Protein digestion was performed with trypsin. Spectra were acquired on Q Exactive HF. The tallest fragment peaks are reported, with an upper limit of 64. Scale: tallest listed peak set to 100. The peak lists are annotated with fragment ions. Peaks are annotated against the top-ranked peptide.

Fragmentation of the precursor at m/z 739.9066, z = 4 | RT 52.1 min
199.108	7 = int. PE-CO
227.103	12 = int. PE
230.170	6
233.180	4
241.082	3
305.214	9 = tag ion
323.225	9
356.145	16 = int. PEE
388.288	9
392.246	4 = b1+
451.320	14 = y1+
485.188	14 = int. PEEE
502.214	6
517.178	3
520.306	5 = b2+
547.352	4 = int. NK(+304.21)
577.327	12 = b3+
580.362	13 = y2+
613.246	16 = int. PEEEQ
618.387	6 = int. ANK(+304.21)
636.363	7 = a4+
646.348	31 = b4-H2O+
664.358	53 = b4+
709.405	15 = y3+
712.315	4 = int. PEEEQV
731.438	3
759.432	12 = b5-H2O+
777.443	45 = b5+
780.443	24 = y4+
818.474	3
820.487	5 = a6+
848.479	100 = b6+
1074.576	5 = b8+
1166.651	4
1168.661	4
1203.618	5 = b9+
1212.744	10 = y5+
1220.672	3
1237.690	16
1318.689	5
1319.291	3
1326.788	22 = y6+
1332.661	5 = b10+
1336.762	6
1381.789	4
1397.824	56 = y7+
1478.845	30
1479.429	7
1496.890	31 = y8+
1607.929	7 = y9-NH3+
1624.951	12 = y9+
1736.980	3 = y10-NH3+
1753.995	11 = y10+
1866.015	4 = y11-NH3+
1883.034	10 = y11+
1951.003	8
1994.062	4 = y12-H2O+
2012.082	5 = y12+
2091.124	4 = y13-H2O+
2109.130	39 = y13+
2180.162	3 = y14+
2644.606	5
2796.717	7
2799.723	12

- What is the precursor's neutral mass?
  Evaluating 4 × (m/z − 1.00728) gives 2955.597 Da.

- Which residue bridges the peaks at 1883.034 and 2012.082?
  A gap of 129.048 fits glutamate (E), residue mass 129.043.

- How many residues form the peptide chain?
  19 residues in total.

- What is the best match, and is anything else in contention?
    (+304.21)-SQGSIAPEEEQVANK(+304.21)AEEK(+304.21): firm